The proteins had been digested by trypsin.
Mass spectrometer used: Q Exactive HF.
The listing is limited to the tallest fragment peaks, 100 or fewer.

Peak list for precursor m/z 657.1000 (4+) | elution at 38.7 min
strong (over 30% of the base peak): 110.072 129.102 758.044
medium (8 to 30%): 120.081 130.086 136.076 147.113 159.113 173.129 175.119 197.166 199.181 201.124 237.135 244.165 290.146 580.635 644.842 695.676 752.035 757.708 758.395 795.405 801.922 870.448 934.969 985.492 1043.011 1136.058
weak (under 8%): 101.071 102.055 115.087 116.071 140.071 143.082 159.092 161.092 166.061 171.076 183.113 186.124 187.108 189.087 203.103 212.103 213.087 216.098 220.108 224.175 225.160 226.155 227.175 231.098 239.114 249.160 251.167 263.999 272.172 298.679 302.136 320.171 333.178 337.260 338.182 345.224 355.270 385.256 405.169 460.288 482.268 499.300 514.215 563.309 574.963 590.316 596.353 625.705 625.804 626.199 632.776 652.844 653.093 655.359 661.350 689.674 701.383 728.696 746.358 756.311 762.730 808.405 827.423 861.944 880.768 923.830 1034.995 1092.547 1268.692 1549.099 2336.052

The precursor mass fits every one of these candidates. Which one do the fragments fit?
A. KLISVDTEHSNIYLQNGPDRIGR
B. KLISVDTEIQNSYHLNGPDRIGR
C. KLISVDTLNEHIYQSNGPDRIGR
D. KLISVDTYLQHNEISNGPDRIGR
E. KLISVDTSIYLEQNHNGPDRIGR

The answer is A. b and y ions matched to peaks: 20 for A, 15 for B, 13 for C, 13 for D and 13 for E.

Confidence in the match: secure, 99%
Assigned peaks: 175.119 y1, 345.224 y3, 251.167 y4++, 338.182 y9+++, 563.309 y10++, 644.842 y11++, 701.383 y12++, 801.922 y14++, 870.448 y15++, 580.635 y15+++, 934.969 y16++, 985.492 y17++, 1043.011 y18++, 695.676 y18+++, 1092.547 y19++, 728.696 y19+++, 1136.058 y20++, 757.708 y20+++, 795.405 y21+++, 355.270 b3, 861.944 y15-NH3++, 224.175 b2-H2O, 225.160 b2-NH3, 337.260 b3-H2O, 652.844 precursor-NH3++++, 302.136 int. SVD, 482.268 int. PDRI, 101.071 imm(Q), 102.055 imm(E), 110.072 imm(H), 136.076 imm(Y), 653.093 precursor-NH3++++ 13C, 758.044 y20+++ 13C